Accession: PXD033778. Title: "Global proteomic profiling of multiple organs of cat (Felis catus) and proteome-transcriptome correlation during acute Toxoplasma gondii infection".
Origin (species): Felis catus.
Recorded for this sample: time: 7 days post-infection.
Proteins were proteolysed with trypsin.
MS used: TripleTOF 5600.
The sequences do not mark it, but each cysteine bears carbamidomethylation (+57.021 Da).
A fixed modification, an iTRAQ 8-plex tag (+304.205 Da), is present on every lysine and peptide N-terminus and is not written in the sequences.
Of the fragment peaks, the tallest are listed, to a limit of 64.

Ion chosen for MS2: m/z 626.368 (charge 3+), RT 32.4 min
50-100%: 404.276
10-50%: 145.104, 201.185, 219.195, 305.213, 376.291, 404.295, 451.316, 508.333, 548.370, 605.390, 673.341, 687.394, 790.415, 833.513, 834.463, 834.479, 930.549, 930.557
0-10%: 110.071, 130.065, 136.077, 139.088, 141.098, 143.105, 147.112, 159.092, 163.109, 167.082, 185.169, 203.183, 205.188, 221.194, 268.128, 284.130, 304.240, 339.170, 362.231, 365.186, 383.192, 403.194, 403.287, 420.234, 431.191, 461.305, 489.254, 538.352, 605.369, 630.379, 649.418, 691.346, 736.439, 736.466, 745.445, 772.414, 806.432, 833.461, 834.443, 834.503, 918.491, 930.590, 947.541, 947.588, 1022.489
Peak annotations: y1 +K at 451.316, y2 +P at 548.370, y3 +T at 649.418, y4 +S at 736.439, y5 +P at 833.513, y6 +P at 930.557, b1 +V at 404.276, b3 +PE at 630.379, b4 +G at 687.394, b5 +F at 834.463, b6 +I at 947.541, a1 at 376.291, internal PPST at 383.192, internal PEGF at 431.191, tag ion at 305.213
Assignment: VPEGFIPPSTPK
ID confidence: confident, 99%
Runners-up: n/a
PTMs: only the fixed ones
Elemental formula: C74[13C]14H141N19[15N]2O23
Backbone bonds with an ion: 10 of 11
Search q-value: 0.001
Order not fixed by the main ion series: P2-E3